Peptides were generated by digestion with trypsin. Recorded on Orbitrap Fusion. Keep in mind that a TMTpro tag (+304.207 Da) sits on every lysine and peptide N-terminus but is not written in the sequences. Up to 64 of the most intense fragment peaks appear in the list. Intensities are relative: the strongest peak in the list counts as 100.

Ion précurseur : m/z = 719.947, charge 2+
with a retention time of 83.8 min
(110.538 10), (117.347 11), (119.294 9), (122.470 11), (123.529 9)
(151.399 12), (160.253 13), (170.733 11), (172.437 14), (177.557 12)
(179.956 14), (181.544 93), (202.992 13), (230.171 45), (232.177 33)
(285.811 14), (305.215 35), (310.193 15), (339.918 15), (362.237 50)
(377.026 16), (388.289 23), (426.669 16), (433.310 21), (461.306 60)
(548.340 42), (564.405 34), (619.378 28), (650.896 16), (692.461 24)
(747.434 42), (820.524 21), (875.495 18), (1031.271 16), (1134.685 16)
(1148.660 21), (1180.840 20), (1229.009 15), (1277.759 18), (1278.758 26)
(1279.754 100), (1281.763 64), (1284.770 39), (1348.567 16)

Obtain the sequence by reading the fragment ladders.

The precursor ion at m/z 719.947 carries charge 2+, so its neutral mass is 1437.879 Da.

y ions, from the C-terminus, starting at water plus a proton (19.018):
y2 564.405: +545.387 = maybe K(+304.21) + L/I; order not shown
y3 692.461: +128.056 = Q
y4 820.524: +128.063 = Q
MH+ exceeds the last y ion by 618.36, corresponding to maybe Q + W, after taking off the terminal +304.21; order not shown

The b series is read from the N-terminus and starts from a proton (1.007):
b1 362.237: +361.230 = G with the terminal +304.21
b2 461.306: +99.069 = V
b3 548.340: +87.034 = S
b4 619.378: +71.038 = A
b5 747.434: +128.056 = Q
b6 875.495: +128.061 = Q
What remains between the final b ion and the whole peptide (MH+, less water)? 545.38 = maybe K(+304.21) + L/I; order not shown

Reading, N- to C-terminus: GVSAQQ(545.387 Da) (unresolved stretches are given as masses).

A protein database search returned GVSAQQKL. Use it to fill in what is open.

545.387: K[+304.2071]L, 545.386 by calculation
Calculated mass 1437.880 Da; observed 1437.879 Da.

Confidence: 0.99
Ions assigned:
  305.215 intact tag
  362.237 b1
  433.310 a2
  461.306 b2
  548.340 b3
  564.405 y2
  619.378 b4
  692.461 y3
  747.434 b5
  820.524 y4
  875.495 b6